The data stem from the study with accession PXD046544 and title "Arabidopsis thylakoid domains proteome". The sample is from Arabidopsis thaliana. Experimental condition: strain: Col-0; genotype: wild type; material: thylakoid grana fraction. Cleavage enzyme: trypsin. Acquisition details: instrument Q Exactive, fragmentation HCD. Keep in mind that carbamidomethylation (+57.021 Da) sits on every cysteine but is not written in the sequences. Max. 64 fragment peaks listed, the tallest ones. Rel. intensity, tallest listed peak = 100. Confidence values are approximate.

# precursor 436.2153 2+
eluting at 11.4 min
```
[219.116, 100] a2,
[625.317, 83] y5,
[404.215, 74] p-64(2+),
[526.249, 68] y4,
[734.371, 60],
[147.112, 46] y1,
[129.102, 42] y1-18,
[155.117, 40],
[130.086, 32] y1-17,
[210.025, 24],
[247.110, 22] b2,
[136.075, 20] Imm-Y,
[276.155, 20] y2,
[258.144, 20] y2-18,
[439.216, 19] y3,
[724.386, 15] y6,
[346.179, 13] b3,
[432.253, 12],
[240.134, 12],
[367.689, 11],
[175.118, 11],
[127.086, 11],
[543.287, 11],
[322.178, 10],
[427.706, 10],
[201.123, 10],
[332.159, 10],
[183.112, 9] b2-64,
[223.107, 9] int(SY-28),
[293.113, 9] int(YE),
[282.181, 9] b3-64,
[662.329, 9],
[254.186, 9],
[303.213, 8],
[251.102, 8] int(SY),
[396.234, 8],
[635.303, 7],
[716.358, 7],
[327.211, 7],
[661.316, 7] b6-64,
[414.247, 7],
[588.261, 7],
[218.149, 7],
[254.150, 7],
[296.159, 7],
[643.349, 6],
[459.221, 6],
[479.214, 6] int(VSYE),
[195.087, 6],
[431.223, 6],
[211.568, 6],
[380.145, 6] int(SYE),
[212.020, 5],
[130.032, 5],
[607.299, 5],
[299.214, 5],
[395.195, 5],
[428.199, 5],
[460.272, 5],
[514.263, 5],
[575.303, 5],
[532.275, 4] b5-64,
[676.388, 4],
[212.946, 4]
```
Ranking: {"M[Oxidation]VVSYEK": 0.99}
Modifications: oxidation on M1 | Chemical formula: C38H62N8O13S | Share of listed intensity explained: 61% | Bond coverage: 6 of 6 | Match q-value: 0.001 | From protein: Magnesium-protoporphyrin IX monomethyl ester [oxidative] cyclase, chloroplastic (CRD1, Q9M591) | Protein positions: 349-355 | Species: Arabidopsis thaliana